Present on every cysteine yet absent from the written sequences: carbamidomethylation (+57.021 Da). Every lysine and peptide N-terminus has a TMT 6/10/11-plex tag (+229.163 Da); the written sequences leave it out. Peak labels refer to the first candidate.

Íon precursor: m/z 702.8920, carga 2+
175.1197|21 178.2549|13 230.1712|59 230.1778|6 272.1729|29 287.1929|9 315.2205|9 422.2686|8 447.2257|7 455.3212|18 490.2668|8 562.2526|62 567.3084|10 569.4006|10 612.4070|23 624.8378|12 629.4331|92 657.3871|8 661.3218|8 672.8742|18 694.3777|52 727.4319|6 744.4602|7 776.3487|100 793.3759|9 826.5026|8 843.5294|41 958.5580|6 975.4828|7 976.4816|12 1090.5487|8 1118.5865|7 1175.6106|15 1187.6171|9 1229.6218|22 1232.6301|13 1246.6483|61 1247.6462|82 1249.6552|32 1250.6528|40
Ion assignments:
175.1197 → y(1)
272.1729 → y(2)
629.4331 → y(3)
744.4602 → y(4)
843.5294 → y(5)
422.2686 → y(5)²⁺
958.5580 → y(6)
1118.5865 → y(7)
287.1929 → b(1)
447.2257 → b(2)
562.2526 → b(3)
661.3218 → b(4)
776.3487 → b(5)
567.3084 → b(6)²⁺
612.4070 → y(3)-NH3
727.4319 → y(4)-NH3
826.5026 → y(5)-NH3
694.3777 → parent-NH3²⁺
455.3212 → KP internal
230.1712 → whole tag
Shortlist:
- GCDVDKPR, 0.99
Molecular formula: C53[13C]8H103N15[15N]2O18S
Calculated monoisotopic mass: 1403.7597 Da
Error: +6.9 ppm
Intensity explained: 59%
Backbone bonds with an ion: 7 of 7
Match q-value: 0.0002
Species: Desulfitobacterium hafniense

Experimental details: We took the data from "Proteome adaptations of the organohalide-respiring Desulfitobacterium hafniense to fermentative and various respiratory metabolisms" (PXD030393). Origin (species): Desulfitobacterium hafniense DCB-2. Sample conditions: strain: DCB-2; material: cells; extract: OFF-Gel peptide fraction; fraction: 07. The peptides result from digestion with trypsin. Instrument used: Orbitrap Fusion Lumos. Fragmentation used: HCD.